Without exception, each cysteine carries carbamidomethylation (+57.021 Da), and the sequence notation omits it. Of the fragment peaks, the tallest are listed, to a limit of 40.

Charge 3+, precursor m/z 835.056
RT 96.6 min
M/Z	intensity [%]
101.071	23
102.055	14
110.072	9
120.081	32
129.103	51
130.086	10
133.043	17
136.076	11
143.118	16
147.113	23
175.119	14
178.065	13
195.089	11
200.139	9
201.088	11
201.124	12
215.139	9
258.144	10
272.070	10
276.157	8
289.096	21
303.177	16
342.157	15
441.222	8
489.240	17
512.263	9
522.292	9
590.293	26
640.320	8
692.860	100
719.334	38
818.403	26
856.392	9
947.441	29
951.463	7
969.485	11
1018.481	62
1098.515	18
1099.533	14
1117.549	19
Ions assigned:
175.119 y1
303.177 y2
489.240 y4
590.293 y5
719.334 y6
818.403 y7
947.441 y8
1018.481 y9
1117.549 y10
195.089 b2
342.157 b3
441.222 b4
512.263 b5
640.320 b6
856.392 b8
969.485 b9
1098.515 b10
1099.533 y10-H2O
951.463 b9-H2O
201.088 int(AE)
215.139 int(TL)
289.096 int(CQ)
101.071 imm. Q
102.055 imm. E
110.072 imm. H
120.081 imm. F
133.043 imm. C(cam)
Candidate: GHFVAQDTLECQVAEVETGEQR (very high, 99%)
Monoisotopic mass: 2502.1445 Da
Intensity explained: 64%
Bonds covered: 17 of 21
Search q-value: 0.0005
Residues the ladder does not order: G1-H2, D7-T8, C11-Q12, G19-E20

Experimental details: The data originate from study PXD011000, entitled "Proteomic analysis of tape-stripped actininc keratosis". The sample was sourced from Homo sapiens. Sample details: material: skin stratum corneum (tape strip); clinical group: actinic keratosis lesion. Protein cleavage by trypsin. Fragmentation: HCD; instrument: Q Exactive.